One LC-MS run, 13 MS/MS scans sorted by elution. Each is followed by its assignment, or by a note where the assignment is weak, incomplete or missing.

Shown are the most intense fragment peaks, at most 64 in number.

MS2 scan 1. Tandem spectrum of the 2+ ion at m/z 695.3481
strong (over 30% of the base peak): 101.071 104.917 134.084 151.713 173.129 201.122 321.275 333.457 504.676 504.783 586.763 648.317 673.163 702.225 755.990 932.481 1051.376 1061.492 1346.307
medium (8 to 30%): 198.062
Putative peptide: SLQEGQVGSVEEK
Confidence: leaning
Other candidates: n/a
Neutral mass: 1388.682 Da
Peak annotations:
- 173.129: a2
- 101.071: immonium Q
- 648.317: y6
- 932.481: y9
- 1061.492: y10
- 201.122: b2

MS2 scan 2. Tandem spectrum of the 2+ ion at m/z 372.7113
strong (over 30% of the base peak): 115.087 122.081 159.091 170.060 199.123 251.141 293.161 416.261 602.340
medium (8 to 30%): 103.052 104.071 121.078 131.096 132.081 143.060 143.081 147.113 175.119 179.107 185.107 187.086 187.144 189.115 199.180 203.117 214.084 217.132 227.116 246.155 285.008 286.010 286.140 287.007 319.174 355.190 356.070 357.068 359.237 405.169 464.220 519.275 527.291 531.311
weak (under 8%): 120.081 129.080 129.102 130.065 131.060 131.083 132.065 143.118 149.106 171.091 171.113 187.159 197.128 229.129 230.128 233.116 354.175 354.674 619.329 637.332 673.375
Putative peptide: AAWGLAR
Confidence: confident
Other candidates: n/a
Chemical formula: C34H53N11O8
Neutral mass: 743.408 Da
Specificity: one end was not made by the enzyme
Peak annotations:
- 416.261: y4
- 159.091: immonium W
- 293.161: y5-NH3(2+)
- 602.340: y5
- 115.087: a2
- 175.119: y1
- 143.081: b2
- 359.237: y3
- 246.155: y2
- 229.129: y2-NH3
- 673.375: y6

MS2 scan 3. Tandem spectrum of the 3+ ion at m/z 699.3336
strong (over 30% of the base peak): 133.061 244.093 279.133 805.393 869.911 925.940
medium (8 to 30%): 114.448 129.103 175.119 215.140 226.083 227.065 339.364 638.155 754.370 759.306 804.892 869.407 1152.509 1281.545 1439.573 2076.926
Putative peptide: DQLETLIESDKESSQSER at M+2
Confidence: fairly confident
Other candidates: n/a
Chemical formula: C84H140N24O38
Neutral mass: 2094.979 Da (M+2 peak)
Peak annotations:
- 244.093: b2
- 925.940: y16(2+)
- 805.393: y14(2+)+i
- 869.911: y15(2+)+i
- 227.065: b2-NH3
- 215.140: internal TL
- 804.892: y14(2+)
- 1152.509: y10
- 754.370: y13(2+)
- 1281.545: y11
- 869.407: y15(2+)
- 226.083: b2-H2O
- 175.119: y1

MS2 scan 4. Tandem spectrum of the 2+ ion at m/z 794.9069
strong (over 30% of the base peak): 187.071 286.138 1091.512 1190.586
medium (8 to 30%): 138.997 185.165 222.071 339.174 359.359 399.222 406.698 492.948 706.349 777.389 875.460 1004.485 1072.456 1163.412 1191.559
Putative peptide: GEVIVSDLQTEN(deam)GVK
Confidence: fairly confident
Other candidates: GEVIVSDLQ(deam)TENGVK - doubtful
Chemical formula: C67H113N17O27
Neutral mass: 1587.799 Da
Peak annotations for the leading candidate:
- 286.138: b3
- 1190.586: y11
- 187.071: b2
- 1091.512: y10
- 399.222: b4
- 1004.485: y9

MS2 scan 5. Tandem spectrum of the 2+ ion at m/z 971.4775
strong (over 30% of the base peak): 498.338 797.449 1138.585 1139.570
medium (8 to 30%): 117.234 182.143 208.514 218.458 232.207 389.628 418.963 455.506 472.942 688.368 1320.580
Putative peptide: GQTQAM(ox)AVPEDPSDPLLR at M+1
Confidence: tentative
Other candidates: n/a
Neutral mass: 1940.940 Da (M+1 peak)
Peak annotations:
- 1138.585: y10
- 797.449: y7
- 498.338: y4

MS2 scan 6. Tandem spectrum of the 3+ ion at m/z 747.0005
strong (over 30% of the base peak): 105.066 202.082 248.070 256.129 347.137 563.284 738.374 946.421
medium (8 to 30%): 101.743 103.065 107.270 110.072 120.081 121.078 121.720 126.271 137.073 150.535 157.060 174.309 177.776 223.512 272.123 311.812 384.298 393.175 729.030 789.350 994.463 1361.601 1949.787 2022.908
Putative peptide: SC(cam)VSNLSEFDDVQGHPGFDK at M+1
Confidence: fairly confident
Other candidates: n/a
Chemical formula: C95H140N26O35S
Neutral mass: 2237.980 Da (M+1 peak)
Peak annotations:
- 248.070: b2
- 563.284: y5
- 347.137: b3
- 946.421: y17(2+)
- 1361.601: y12
- 789.350: y14(2+)
- 120.081: immonium F
- 110.072: immonium H

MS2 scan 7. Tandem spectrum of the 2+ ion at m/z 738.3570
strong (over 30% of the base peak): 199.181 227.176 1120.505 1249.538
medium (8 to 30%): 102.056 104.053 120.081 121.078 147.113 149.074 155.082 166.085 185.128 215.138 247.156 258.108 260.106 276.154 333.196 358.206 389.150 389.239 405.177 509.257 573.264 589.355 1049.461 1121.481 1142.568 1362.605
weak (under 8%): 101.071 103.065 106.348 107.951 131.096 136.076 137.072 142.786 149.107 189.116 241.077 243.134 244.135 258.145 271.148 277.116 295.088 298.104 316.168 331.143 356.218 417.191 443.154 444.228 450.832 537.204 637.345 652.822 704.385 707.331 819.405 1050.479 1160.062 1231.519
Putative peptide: LLEADDDDSLLEK
Confidence: confident
Other candidates: n/a
Chemical formula: C62H102N14O27
Neutral mass: 1474.699 Da
Specificity: one end was not made by the enzyme
Peak annotations:
- 199.181: a2
- 227.176: b2
- 1249.538: y11
- 1120.505: y10
- 1049.461: y9
- 589.355: y5
- 276.154: y2
- 102.056: immonium E
- 215.138: internal LE-CO
- 147.113: y1
- 1362.605: y12
- 389.239: y3
- 819.405: y7
- 1231.519: y11-H2O
- 243.134: internal LE
- 704.385: y6
- 356.218: b3
- 258.145: y2-H2O

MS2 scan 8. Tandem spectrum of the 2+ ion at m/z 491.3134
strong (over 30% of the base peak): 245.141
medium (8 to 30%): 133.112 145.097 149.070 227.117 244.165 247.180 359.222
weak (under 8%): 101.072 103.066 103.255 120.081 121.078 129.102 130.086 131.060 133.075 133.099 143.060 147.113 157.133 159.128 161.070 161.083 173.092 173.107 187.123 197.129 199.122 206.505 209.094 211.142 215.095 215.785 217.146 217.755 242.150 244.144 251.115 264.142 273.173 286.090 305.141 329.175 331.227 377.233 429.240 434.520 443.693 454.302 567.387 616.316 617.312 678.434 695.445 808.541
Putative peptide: TAIQIPIPK at M+1
Confidence: fairly confident
Other candidates: n/a
Chemical formula: C46H81N11O12
Neutral mass: 980.612 Da (M+1 peak)
Peak annotations:
- 244.165: y2
- 145.097: a2
- 173.092: b2
- 454.302: y4
- 695.445: y6
- 567.387: y5
- 147.113: y1
- 101.072: immonium Q
- 130.086: y1-NH3
- 129.102: y1-H2O

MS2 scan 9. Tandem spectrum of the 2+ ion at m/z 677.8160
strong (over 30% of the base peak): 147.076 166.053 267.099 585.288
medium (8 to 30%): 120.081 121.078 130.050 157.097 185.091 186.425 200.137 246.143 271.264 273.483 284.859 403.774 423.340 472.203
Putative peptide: SPTGEIIFGGETM(ox)
Confidence: fairly confident
Other candidates: n/a
Chemical formula: C58H91N13O22S
Neutral mass: 1353.617 Da
Specificity: one end was not made by the enzyme
Peak annotations:
- 166.053: y1
- 267.099: y2
- 585.288: b6
- 157.097: a2
- 472.203: b5
- 185.091: b2
- 120.081: immonium F

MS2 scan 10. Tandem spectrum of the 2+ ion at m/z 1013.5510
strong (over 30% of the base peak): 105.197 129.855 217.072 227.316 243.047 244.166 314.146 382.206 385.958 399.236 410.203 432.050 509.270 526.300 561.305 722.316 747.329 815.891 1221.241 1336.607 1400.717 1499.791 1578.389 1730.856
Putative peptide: AANGIVVGDSLDAGDVITIPK at M+1
Confidence: tentative
Other candidates: n/a
Neutral mass: 2025.087 Da (M+1 peak)
Peak annotations:
- 1400.717: y14
- 244.166: y2
- 410.203: b5-NH3
- 1499.791: y15
- 314.146: b4
- 526.300: b6
- 509.270: b6-NH3

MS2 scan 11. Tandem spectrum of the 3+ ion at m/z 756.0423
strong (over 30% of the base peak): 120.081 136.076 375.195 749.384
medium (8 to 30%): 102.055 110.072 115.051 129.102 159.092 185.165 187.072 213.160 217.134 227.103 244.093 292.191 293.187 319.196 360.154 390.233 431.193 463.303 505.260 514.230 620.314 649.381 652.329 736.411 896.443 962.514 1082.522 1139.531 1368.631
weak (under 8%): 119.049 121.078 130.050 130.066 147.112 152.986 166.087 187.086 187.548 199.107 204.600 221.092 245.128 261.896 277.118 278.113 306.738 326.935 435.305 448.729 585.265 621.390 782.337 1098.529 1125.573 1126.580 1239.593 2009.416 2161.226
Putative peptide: VLKNNYHQNEEFPQTFEK at M+1
Confidence: leaning
Other candidates: n/a
Neutral mass: 2265.105 Da (M+1 peak)
Peak annotations:
- 749.384: y6
- 120.081: immonium F
- 136.076: immonium Y
- 375.195: y6(2+)
- 896.443: y7
- 102.055: immonium E
- 244.093: internal NE
- 110.072: immonium H
- 185.165: a2
- 652.329: y5
- 217.134: internal FP-CO
- 213.160: b2
- 129.102: y1-H2O
- 278.113: internal NY
- 130.066: y2-NH3(2+)
- 277.118: internal EF
- 448.729: y7(2+)
- 147.112: y1
- 245.128: internal FP

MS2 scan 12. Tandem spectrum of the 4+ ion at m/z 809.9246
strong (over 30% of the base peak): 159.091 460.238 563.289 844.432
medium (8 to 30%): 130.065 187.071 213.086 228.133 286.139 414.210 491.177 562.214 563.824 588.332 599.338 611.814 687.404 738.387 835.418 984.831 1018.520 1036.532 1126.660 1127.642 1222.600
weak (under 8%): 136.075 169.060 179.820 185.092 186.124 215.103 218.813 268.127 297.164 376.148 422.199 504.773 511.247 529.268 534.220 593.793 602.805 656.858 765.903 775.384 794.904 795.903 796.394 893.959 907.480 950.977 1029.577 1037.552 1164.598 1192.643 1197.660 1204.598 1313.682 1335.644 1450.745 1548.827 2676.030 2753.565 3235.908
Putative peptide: EGVATAISHGLWLNVPDYDAPTQLVKPSEK at M+1
Confidence: confident
Other candidates: n/a
Chemical formula: C146H227N37O46
Neutral mass: 3235.669 Da (M+1 peak)
Peak annotations:
- 844.432: y15(2+)
- 460.238: y4
- 159.091: immonium W
- 563.289: y15(3+)
- 1126.660: y10
- 187.071: b2
- 491.177: internal PDYD
- 588.332: y5
- 213.086: internal PD
- 1222.600: b12
- 1036.532: b11
- 562.214: internal PDYDA
- 228.133: internal LN
- 1018.520: b11-H2O
- 563.824: y10(2+)
- 414.210: internal WLN
- 286.139: b3
- 738.387: y13(2+)
- 835.418: y15-H2O(2+)
- 687.404: y6
- 599.338: y11(2+)
- 611.814: b12(2+)
- 169.060: b2-H2O
- 268.127: b3-H2O
- 1204.598: b12-H2O
- 376.148: internal PDY
- 795.903: y14(2+)
- 602.805: b12-H2O(2+)
- 511.247: b6-H2O
- 765.903: b15-H2O(2+)
- 893.959: y16(2+)
- 1029.577: y9
- 136.075: immonium Y
- 1548.827: b15
- 656.858: y12(2+)
- 529.268: b6
- 950.977: y17(2+)
- 185.092: internal PS

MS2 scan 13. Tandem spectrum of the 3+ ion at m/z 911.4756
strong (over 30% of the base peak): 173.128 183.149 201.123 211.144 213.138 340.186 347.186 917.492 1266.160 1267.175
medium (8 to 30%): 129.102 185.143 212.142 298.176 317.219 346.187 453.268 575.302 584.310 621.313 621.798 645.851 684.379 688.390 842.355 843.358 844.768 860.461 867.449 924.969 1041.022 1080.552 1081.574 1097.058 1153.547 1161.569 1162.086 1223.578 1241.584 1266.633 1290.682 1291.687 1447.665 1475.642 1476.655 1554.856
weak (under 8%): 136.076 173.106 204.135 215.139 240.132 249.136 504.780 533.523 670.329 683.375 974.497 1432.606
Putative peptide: TVPLEIMVDGEKEPIYGATLEELGK at M+1
Confidence: confident
Other candidates: n/a
Chemical formula: C122H199N27O41S
Neutral mass: 2731.405 Da (M+1 peak)
Peak annotations:
- 173.128: a2
- 340.186: internal PLE
- 917.492: y9
- 201.123: b2
- 1266.160: y23(2+)
- 1080.552: y10
- 129.102: y1-H2O
- 1291.687: y12+i
- 1290.682: y12
- 584.310: internal PLEIM
- 645.851: y12(2+)
- 860.461: y8
- 688.390: y6
- 867.449: y16(2+)
- 298.176: b3
- 453.268: internal PLEI
- 924.969: y17(2+)
- 684.379: internal PLEIMV+i
- 317.219: y3
- 575.302: y5
- 204.135: y2
- 683.375: internal PLEIMV
- 974.497: y18(2+)
- 136.076: immonium Y

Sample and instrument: Organism(s): Physcomitrium patens. Protein cleavage by trypsin. Instrument: Q Exactive, HCD.